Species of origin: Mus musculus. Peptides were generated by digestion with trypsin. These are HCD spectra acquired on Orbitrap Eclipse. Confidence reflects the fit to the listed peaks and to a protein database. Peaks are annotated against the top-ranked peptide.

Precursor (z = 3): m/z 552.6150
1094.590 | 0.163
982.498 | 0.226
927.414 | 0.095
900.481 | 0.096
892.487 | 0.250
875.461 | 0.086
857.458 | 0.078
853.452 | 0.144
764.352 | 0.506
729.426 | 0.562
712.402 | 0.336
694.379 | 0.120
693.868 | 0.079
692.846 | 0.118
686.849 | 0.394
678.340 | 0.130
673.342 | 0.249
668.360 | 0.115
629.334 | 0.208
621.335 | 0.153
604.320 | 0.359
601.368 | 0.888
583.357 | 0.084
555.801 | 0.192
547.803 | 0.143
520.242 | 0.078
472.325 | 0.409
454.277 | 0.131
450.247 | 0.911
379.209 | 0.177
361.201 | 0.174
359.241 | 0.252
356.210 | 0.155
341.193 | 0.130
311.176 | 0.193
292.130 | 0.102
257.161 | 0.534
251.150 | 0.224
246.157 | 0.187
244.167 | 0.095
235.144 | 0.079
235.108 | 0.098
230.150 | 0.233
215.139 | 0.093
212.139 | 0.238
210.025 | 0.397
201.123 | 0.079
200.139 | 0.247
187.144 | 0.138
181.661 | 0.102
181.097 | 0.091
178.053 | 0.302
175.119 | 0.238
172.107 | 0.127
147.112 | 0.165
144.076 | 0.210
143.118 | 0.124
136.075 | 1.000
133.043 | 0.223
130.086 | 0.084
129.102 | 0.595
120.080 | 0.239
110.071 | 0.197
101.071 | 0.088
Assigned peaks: 101.071 imm(Q) | 110.071 imm(H) | 133.043 imm(C(cam)) | 136.075 imm(Y) | 175.119 y(1) | 246.157 y(2) | 251.150 b(2) | 292.130 int(YQ) | 356.210 y(6)-H2O(2+) | 359.241 y(3) | 361.201 b(3)-H2O | 379.209 b(3) | 450.247 b(4) | 472.325 y(4) | 583.357 y(5)-H2O | 601.368 y(5) | 604.320 b(6) | 712.402 y(6)-NH3 | 729.426 y(6) | 764.352 b(7) | 875.461 y(7)-NH3 | 892.487 y(7) | 927.414 b(8)
Plausible peptides:
  HLQAPGC[Carbamidomethyl]YQELLAR (prob. 0.99)
Mass error: -1.1 ppm | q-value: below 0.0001 | Source protein: TBC1 domain family member 2A (Tbc1d2, B1AVH7) | Location: 639-652 | Organism: Mus musculus | Precursor neutral mass: 1654.823 Da